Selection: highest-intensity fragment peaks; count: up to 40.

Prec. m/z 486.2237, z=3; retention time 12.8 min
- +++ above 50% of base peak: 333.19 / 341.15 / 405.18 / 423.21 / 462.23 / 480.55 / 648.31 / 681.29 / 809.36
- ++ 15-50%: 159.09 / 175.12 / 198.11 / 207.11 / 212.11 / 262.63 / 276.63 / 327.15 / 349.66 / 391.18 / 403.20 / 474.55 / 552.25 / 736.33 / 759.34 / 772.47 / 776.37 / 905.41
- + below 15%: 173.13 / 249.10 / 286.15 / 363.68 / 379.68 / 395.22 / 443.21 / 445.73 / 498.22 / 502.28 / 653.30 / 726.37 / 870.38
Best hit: REHEEQWEGTR - 99%
Mods: none; Formula: C60H89N21O22; Intensity explained: 76%; Backbone bonds with an ion: 8 of 10; Source protein: Chaperone DnaJ-domain superfamily protein (At5g22080, Q9C580); Location: 192-202; Protein's organism: Arabidopsis thaliana; Observed mass: 1455.649 Da
Explained peaks:
- imm. W, 159.09
- y1, 175.12
- b3++, 212.11
- b4++, 276.63
- b2, 286.15
- y3, 333.19
- b5++, 341.15
- y6-H2O++, 379.68
- a3, 395.22
- b6++, 405.18
- b3, 423.21
- y4, 462.23
- precursor-NH3+++, 480.55
- b7++, 498.22
- b4, 552.25
- y5, 648.31
- a5, 653.30
- b5, 681.29
- y6-NH3, 759.34
- y6, 776.37
- b6, 809.36
- y7, 905.41

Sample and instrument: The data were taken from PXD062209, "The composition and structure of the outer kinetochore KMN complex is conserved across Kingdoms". The sample was sourced from Arabidopsis thaliana. Conditions of this sample: material: cell suspension culture; extract: GSrhino affinity purification, on-bead digest. The protease used was trypsin. The instrument was Q Exactive.